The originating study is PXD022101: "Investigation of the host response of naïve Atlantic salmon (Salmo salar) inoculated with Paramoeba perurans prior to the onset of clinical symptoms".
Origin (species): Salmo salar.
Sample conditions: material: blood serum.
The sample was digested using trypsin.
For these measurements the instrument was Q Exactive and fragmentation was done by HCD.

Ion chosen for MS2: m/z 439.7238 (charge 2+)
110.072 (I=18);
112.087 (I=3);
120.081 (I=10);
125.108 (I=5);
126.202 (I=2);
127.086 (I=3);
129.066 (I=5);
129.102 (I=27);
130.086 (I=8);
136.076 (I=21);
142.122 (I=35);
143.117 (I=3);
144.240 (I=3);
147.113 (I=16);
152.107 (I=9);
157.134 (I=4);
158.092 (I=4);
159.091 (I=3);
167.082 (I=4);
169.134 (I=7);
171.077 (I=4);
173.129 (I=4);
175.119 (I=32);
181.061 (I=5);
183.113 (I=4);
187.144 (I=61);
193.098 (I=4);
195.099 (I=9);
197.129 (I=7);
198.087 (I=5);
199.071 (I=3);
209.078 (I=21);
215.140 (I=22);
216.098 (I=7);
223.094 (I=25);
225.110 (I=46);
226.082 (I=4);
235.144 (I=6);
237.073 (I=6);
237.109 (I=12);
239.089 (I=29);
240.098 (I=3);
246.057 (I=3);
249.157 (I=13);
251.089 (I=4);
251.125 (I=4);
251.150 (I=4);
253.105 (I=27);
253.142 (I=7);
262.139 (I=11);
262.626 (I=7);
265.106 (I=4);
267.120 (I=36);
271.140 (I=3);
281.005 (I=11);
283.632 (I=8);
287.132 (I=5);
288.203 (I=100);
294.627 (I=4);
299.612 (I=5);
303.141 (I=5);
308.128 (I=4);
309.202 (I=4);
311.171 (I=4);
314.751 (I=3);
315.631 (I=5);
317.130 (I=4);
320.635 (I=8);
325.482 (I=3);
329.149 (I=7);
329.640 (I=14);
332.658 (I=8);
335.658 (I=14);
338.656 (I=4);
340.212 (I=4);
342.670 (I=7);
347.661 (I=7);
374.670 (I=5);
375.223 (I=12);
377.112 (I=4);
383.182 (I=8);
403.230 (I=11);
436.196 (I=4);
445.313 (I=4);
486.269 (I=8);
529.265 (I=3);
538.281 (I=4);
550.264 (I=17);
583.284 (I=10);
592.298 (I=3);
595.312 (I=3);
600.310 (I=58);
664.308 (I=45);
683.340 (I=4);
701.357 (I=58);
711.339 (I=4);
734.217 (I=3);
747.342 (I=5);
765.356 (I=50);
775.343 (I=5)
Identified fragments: y2 = 288.203; a2 = 187.144; y6-CH4SO = 701.357; y5-CH4SO = 600.310; y6 = 765.356; y5 = 664.308; y4-NH3^2 = 267.120; y1 = 175.119; b2 = 215.140; y4 = 550.264; y3 = 403.230; y6^2 = 383.182; y5^2 = 332.658; y4-CH4SO = 486.269; b2-H2O = 197.129; y6-H2O = 747.342; y6-NH3^2 = 374.670; b3-H2O = 311.171; y1-NH3 = 158.092; int(NM[+15.9949]D) = 377.112; immonium R-NH3 = 112.087
Rank 1: ITNM[+15.9949]DLR - 99%
Mods: oxidation on M4 | Chemical formula: C35H63N11O13S | Calculated monoisotopic mass: 877.4328 Da | Share of listed intensity explained: 46% | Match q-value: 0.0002 | Precursor neutral mass: 877.433 Da